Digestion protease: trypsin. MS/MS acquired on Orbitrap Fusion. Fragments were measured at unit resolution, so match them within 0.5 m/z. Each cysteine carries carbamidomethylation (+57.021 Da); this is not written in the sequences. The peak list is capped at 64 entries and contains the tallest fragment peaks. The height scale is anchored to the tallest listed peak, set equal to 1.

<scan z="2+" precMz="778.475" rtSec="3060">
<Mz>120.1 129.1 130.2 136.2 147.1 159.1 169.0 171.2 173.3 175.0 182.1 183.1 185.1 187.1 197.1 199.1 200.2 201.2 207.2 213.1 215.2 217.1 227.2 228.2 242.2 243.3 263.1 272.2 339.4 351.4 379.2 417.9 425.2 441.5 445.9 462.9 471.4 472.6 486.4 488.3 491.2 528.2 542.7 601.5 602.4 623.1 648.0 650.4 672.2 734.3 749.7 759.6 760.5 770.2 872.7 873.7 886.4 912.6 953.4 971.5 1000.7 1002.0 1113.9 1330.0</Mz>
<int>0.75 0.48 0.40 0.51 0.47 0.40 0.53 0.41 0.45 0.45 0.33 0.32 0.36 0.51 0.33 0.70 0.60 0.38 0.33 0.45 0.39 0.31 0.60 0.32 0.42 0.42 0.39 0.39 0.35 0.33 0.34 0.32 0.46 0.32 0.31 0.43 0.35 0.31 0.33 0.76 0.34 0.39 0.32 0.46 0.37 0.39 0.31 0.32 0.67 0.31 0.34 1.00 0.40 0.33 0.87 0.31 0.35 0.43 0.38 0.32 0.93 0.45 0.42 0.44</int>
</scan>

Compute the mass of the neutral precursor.
1554.935 Da, found by subtracting 1.00728 from the m/z and multiplying the difference by 2.

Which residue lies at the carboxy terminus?
Arginine, symbol R.

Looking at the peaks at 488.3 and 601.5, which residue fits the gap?
Taking the difference yields 113.2, in agreement with leucine or isoleucine (L/I), residue mass 113.1.

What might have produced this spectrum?
LLSELQLSALLVTR
Posterior probability: 99%

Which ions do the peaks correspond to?
y1 = 175.0 | a2 = 199.1 | b2 = 227.2 | y4 = 488.3 | y5 = 601.5 | y7 = 759.6 | y7 isotope = 760.5 | y8 = 872.7 | y8 isotope = 873.7 | y9 = 1000.7 | y10 = 1113.9 | y12 = 1330.0

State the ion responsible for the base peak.
The peak at m/z 759.6 comes from y7, that is, the last 7 residues (SALLVTR), charge 1+.

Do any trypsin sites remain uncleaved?
None present.

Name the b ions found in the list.
b2.

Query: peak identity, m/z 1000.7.
You are looking at y9 at m/z 1000.7, which corresponds to the last 9 residues (QLSALLVTR), charge 1+.